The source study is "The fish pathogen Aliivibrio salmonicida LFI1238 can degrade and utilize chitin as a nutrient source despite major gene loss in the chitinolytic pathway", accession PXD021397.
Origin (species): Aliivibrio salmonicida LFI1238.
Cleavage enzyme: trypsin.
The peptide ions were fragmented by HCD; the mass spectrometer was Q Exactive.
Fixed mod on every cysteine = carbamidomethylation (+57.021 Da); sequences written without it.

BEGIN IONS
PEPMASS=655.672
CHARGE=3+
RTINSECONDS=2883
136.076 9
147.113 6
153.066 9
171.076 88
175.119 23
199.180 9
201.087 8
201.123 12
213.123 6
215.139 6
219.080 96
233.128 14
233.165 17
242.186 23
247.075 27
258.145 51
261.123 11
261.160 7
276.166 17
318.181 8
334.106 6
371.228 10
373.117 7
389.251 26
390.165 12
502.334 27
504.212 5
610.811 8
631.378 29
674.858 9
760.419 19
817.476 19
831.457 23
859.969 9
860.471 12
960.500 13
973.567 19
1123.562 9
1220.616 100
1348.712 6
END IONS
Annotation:
- y1 +R, 175.119
- y2 +T, 276.166
- y3 +I, 389.251
- y4 +L, 502.334
- y5 +E, 631.378
- y6 +E, 760.419
- y7 +A, 831.457
- y8 +E, 960.500
- y9 +Y, 1123.562
- y10 +P, 1220.616
- y10^2, 610.811
- y11 +K, 1348.712
- y11^2, 674.858
- y15^2, 859.969
- b2 +DM, 247.075
- b3 +S, 334.106
- b5 +GL, 504.212
- b4-H2O, 373.117
- a2, 219.080
- int EA, 201.087
- int IT, 215.139
- int PY-CO, 233.128
- int LK, 242.186
- int SGL, 258.145
- int PY, 261.123
- int SGLL, 371.228
- int PYE, 390.165
- imm(Y), 136.076
- y15^2 isotope, 860.471
Sequence: DMSGLLKPYEAEELITR
Est. probability: 0.99
PTMs: none | Intensity explained: 76% | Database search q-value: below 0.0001 | Protein match: Oxaloacetate decarboxylase 2, subunit alpha (VSAL_I0639, B6EGA9) | Protein's organism: Aliivibrio salmonicida | Observed mass: 1963.994 Da